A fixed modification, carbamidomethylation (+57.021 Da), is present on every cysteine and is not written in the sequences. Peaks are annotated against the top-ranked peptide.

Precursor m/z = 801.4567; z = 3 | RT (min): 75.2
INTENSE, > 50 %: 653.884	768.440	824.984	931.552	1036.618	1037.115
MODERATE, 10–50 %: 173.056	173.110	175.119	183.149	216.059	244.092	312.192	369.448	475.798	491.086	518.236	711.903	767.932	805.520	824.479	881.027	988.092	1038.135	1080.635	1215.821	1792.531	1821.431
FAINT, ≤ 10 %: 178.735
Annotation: b2 at 173.056, y1 at 175.119, b3 at 244.092, int. PLT at 312.192, y8^2 at 475.798, y11^2 at 653.884, y13^2 at 767.932, y7-17 at 805.520, y14^2 at 824.479, y14^2 iso1 at 824.984, y15^2 at 881.027, y16^2 at 931.552, y17^2 at 988.092, y18^2 at 1036.618, y18^2 iso1 at 1037.115
Shortlist:
  DGASPLTLLIDNLEQPARPILR - very likely, 90%
Formula: C106H180N30O33; Theoretical neutral mass: 2401.3329 Da; Precursor error: +6.4 ppm; Bonds covered: 11 of 21; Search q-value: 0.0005; Measured neutral mass: 2401.348 Da; Order taken from the database: D1-G2, I10-D11, N12-E14, Q15-L21

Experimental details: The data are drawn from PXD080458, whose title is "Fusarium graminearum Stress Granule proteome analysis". The sample material stems from Fusarium graminearum. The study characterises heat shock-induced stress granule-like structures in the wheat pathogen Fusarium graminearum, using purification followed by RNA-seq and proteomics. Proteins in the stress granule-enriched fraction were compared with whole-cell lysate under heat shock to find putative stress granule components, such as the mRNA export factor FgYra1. Sample details: extract: stress granule-enriched fraction. The protease used was trypsin. For these measurements the instrument was Q Exactive.